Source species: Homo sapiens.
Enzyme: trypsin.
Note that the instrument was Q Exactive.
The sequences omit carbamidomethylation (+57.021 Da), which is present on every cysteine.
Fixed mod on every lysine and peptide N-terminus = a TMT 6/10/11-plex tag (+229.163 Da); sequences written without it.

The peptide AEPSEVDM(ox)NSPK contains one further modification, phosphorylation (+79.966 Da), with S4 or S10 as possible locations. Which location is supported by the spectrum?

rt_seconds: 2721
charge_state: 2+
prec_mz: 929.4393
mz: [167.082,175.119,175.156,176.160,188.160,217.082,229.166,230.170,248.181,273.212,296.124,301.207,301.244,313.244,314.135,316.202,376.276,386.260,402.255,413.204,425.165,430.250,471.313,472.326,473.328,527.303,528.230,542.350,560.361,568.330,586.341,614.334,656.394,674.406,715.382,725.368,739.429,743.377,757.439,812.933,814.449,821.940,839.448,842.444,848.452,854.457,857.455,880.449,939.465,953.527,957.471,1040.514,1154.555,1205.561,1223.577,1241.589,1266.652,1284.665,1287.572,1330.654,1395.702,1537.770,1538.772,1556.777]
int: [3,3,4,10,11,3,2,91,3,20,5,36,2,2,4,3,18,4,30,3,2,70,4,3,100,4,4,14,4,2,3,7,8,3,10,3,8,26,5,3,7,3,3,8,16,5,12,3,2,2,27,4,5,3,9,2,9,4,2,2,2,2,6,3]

With the modification on S10 there is a fit to b5 at 743.377, b6 at 842.444 and b7 at 957.471; with it on S4 there is not. Position of the modification: S10. Written out: AEPSEVDM(ox)NS(ph)PK.

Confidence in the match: 99%
Fragment annotation:
- int SE, 217.08
- whole tag, 230.17
- a1, 273.21
- int EPS-H2O, 296.12
- b1, 301.21
- int EPS, 314.14
- y1, 376.28
- a2, 402.26
- int PSEV, 413.20
- b2, 430.25
- y2, 473.33
- b3, 527.30
- int PSEVD, 528.23
- y3-H3PO4, 542.35
- a4, 586.34
- b4, 614.33
- y4-H3PO4, 656.39
- a5, 715.38
- b5-H2O, 725.37
- b5, 743.38
- a6, 814.45
- b6, 842.44
- precursor-H3PO4²⁺, 880.45
- b7-H2O, 939.47
- b7, 957.47
- b8-CH4SO, 1040.51
- b9-CH4SO, 1154.56
- b10-H3PO4, 1287.57
- y10-H3PO4, 1330.65